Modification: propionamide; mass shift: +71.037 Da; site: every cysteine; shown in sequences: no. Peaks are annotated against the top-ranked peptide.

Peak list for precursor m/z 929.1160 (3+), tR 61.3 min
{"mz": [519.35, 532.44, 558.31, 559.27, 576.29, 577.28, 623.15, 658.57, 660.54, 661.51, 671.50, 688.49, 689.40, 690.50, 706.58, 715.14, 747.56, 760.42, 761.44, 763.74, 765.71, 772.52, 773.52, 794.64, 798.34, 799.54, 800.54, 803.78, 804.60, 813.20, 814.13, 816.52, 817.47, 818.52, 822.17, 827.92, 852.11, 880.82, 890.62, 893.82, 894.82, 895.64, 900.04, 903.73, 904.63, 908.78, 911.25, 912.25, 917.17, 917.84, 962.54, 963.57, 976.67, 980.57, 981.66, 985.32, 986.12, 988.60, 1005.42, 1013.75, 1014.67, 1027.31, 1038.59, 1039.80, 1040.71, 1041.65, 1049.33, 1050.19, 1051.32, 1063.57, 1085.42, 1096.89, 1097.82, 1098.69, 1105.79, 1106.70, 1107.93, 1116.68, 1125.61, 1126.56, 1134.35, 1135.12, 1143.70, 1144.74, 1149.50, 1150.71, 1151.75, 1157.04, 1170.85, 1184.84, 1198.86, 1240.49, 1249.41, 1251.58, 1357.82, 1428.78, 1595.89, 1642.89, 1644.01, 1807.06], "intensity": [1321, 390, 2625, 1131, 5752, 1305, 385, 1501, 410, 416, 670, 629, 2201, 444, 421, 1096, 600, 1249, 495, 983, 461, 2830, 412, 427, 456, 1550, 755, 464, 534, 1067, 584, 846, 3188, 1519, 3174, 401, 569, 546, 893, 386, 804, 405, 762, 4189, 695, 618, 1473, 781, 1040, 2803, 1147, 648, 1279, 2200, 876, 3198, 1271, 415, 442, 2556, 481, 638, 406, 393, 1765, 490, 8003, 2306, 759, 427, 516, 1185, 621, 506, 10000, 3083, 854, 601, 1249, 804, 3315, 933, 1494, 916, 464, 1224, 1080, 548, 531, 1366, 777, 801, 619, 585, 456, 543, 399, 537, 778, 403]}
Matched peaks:
ion	m/z
y4	519.35
y5-H2O	558.31
y5-H2O isotope	559.27
y5	576.29
y5 isotope	577.28
b14++	658.57
y6-H2O	671.50
y6	689.40
y6 isotope	690.50
b15++	715.14
y7	760.42
y7 isotope	761.44
b16-H2O++	763.74
b16++	772.52
y8-H2O or b9-NH3	799.54
b17-H2O++	813.20
b9	816.52
y8	817.47
y8 isotope	818.52
b17++	822.17
y16-H2O++	890.62
b18++	903.73
y9-H2O	962.54
y9	980.57
y9 isotope	981.66
b19++ or y18++	985.32
b11	988.60
b20++	1013.75
b21++	1049.33
b22-H2O++	1096.89
b22++	1105.79
b12	1116.68
b23++	1134.35
y10	1143.70
y10 isotope	1144.74
b24++	1184.84
y12	1357.82
b15	1428.78
b17	1642.89
Best hit: LTASGGNNTTAQQALDVYYGALGTENR, 99%
Intensity explained: 63%

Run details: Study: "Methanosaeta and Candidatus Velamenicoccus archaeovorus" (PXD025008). The sample: run type: fraction series; organism: Methanosaeta and Candidatus Velamenicoccus archaeovorus (enrichment culture); material: cells; medium: methanogenic medium with limonene as carbon source; extract: 10 000 S pellet (10kS cells); fraction: gel slice 04. Proteins were digested with trypsin. Instrument: LTQ Orbitrap Velos (fragmentation by CID). Fragment tolerance: 0.5 m/z.